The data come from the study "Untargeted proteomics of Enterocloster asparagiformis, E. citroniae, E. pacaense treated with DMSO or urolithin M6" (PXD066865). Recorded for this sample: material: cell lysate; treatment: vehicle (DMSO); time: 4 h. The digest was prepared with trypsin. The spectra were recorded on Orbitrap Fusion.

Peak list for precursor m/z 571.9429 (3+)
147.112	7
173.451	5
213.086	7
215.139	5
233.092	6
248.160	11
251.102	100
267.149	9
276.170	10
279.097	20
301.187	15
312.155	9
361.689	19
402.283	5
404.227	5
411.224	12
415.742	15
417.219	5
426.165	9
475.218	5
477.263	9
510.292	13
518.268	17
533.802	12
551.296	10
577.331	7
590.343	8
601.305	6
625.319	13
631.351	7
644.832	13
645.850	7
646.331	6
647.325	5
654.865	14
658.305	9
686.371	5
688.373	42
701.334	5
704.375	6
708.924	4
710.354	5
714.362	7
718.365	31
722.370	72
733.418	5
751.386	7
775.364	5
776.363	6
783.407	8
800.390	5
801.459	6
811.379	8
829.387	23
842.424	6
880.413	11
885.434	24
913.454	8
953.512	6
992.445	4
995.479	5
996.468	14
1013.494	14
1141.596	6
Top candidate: DYFFKQYPDVYTK
ID confidence: almost certain
PTMs: none
Molecular formula: C84H112N16O23
Monoisotopic mass: 1712.8086 Da
Precursor error: -1.0 ppm
Explained intensity: 60%
Cleavages seen: 11 of 12
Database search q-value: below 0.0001
Identified fragments:
251.102  a2
722.370  y6
718.365  y11²⁺
885.434  y7
829.387  b6
279.097  b2
361.689  y6²⁺
1013.494  y8
996.468  y8-NH3
625.319  y5
510.292  y4
644.832  y10²⁺
411.224  y3
248.160  y2
551.296  int FFKQ
276.170  int FK
312.155  int PDV
426.165  b3
811.379  b6-H2O
213.086  int PD
147.112  y1
1141.596  y9
404.227  int FKQ
475.218  int YPDV
701.334  b5
995.479  y8-H2O
992.445  b7
Apparently also in the isolation window: GTLHLNDEVEIIGIHEDVRK (4+), giving y3 402.283, y6 783.407, b8 880.413, y8 953.512